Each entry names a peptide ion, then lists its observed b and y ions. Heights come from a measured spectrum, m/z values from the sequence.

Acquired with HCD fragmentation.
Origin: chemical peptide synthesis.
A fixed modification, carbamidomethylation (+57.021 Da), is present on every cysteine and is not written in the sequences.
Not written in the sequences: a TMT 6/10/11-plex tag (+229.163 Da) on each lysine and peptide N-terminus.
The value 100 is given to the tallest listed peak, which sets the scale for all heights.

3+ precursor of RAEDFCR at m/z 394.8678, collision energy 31
175.119,61 (y1+)
193.639,12 (b1++)
229.158,4 (b2++)
241.613,5 (y3++)
293.679,17 (b3++)
335.150,22 (y2+)
351.193,100 (b4++)
424.727,19 (b5++)
482.218,58 (y3+)
504.742,11 (b6++)
597.245,24 (y4+)
726.288,5 (y5+)
797.325,8 (y6+)

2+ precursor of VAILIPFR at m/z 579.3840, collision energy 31
175.119,59 (y1+)
322.187,1 (y2+)
329.239,48 (b1+)
400.276,26 (b2+)
419.240,24 (y3+)
513.360,33 (b3+)
532.324,11 (y4+)
626.444,79 (b4+)
645.408,20 (y5+)
739.528,100 (b5+)
758.492,22 (y6+)
829.529,73 (y7+)
836.581,3 (b6+)
983.649,17 (b7+)

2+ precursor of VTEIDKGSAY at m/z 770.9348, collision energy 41
182.081,3 (y1+)
329.239,70 (b1+)
430.286,40 (b2+)
559.329,100 (b3+)
572.853,6 (b6++)
601.363,7 (b7++)
644.879,12 (b8++)
672.413,28 (b4+)
680.398,3 (b9++)
754.430,60 (y5+)
787.440,86 (b5+)
869.457,22 (y6+)
982.541,16 (y7+)
1111.583,8 (y8+)
1212.631,15 (y9+)

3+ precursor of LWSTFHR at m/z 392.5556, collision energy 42
156.593,12 (y2++)
175.119,85 (y1+)
312.178,43 (y2+)
343.254,100 (b1+)
459.246,27 (y3+)
529.334,23 (b2+)
560.294,13 (y4+)
616.366,11 (b3+)
647.326,7 (y5+)

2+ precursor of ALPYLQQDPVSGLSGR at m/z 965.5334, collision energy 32
175.119,3 (y1+)
232.140,1 (y2+)
301.207,42 (b1+)
319.172,2 (y3+)
414.291,57 (b2+)
489.278,3 (y5+)
511.344,2 (b3+)
576.310,4 (y6+)
674.407,10 (b4+)
758.891,4 (y14++)
772.431,100 (y8+)
787.492,10 (b5+)
815.433,3 (y15++)
887.458,4 (y9+)
915.550,6 (b6+)
1015.517,5 (y10+)
1043.609,3 (b7+)
1143.575,7 (y11+)
1158.636,31 (b8+)
1256.659,5 (y12+)
1354.757,1 (b10+)
1419.723,3 (y13+)
1498.810,1 (b12+)
1516.775,34 (y14+)
1629.859,4 (y15+)